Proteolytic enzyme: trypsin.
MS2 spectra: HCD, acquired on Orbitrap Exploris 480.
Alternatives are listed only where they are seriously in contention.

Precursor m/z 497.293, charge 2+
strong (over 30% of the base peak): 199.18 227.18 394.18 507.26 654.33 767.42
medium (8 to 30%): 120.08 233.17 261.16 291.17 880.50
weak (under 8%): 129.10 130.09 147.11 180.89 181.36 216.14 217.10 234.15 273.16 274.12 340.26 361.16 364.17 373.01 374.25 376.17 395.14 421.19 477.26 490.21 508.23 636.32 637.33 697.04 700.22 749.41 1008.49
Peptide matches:
1. LLLFICGSK, 99%
Modified residues: none
Elemental formula: C47H80N10O11S
Calculated monoisotopic mass: 992.5729 Da
Intensity explained: 96%
Bonds covered: 8 of 8
Observed mass: 992.571 Da
Order taken from the database: none
Matched peaks: 199.18 (a(2)), 767.42 (y(7)), 227.18 (b(2)), 654.33 (y(6)), 394.18 (y(4)), 507.26 (y(5)), 233.17 (int(LF-CO)), 880.50 (y(8)), 261.16 (int(LF)), 291.17 (y(3)), 120.08 (Imm-F), 234.15 (y(2)), 129.10 (y(1)-H2O), 374.25 (int(LLF)), 147.11 (y(1)), 421.19 (int(FICG)), 217.10 (int(IC)), 130.09 (y(1)-NH3), 376.17 (y(4)-H2O), 340.26 (b(3)), 749.41 (y(7)-H2O), 364.17 (int(FIC)), 216.14 (y(2)-H2O), 361.16 (int(ICGS)), 273.16 (y(3)-H2O), 274.12 (int(ICG)), 477.26 (int(LFIC)), 636.32 (y(6)-H2O)